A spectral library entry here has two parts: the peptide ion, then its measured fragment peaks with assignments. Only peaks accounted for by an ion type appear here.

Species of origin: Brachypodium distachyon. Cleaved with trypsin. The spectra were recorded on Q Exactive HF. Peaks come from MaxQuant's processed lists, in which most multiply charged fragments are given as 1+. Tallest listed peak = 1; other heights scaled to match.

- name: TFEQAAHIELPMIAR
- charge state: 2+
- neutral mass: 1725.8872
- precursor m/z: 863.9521
|n|m/z|RA|Annotation|
|---:|---:|---:|---:|
|1|110.0716|0.14|imm. H|
|2|120.0810|0.11|imm. F|
|3|175.1190|0.13|y1+|
|4|221.1285|0.10|a2+|
|5|246.1567|0.03|y2+|
|6|249.1235|0.07|b2+|
|7|378.1669|0.03|b3+|
|8|506.2249|0.02|b4+|
|9|540.3068|0.06|y9++|
|10|559.2592|0.02|b5-H2O+|
|11|577.2646|0.03|b5+|
|12|587.3341|0.15|y5+|
|13|611.3403|0.03|y11++|
|14|630.2966|0.02|b6-H2O+|
|15|648.3022|0.02|b6+|
|16|666.8578|0.03|y12-NH3++|
|17|700.4196|0.11|y6+|
|18|757.3648|0.04|a7+|
|19|785.3538|0.08|b7+|
|20|829.4604|0.29|y7+|
|21|898.4586|0.10|b8+|
|22|942.5388|0.22|y8+|
|23|1027.4899|0.05|b9+|
|24|1079.6030|0.27|y9+|
|25|1140.5648|0.06|b10+|
|26|1150.6451|0.19|y10+|
|27|1221.6740|0.08|y11+|
|28|1478.7719|0.05|y13+|
|29|1726.8936|1.00|p+|
Confidence: confident, 99%

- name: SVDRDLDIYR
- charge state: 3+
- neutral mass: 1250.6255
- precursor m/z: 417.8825
|n|m/z|RA|Annotation|
|---:|---:|---:|---:|
|1|112.0872|0.05|imm. R-NH3|
|2|129.1124|0.01|imm. R|
|3|136.0759|0.40|imm. Y|
|4|157.1087|0.02|y1-H2O+|
|5|158.0922|0.13|y1-NH3+|
|6|159.1129|0.85|a2+|
|7|175.1190|1.00|y1+|
|8|187.1087|0.07|b2+|
|9|272.1341|0.03|DR internal|
|10|321.1560|0.11|y2-NH3+|
|11|338.1820|0.38|y2+|
|12|387.1621|0.05|DRD internal|
|13|451.2657|0.29|y3+|
|14|500.2462|0.05|DRDL internal|
|15|566.2925|0.16|y4+|
|16|573.2617|0.08|b5+|
|17|582.8011|0.03|y9++|
|18|658.3522|0.04|a6+|
|19|679.3759|0.04|y5+|
|20|686.3450|0.01|b6+|
|21|794.3973|0.04|y6+|
|22|801.3718|0.08|b7+|
|23|950.5064|0.13|y7+|
|24|1047.5123|0.03|y8-H2O+|
|25|1065.5306|0.42|y8+|
Confidence: confident, 99%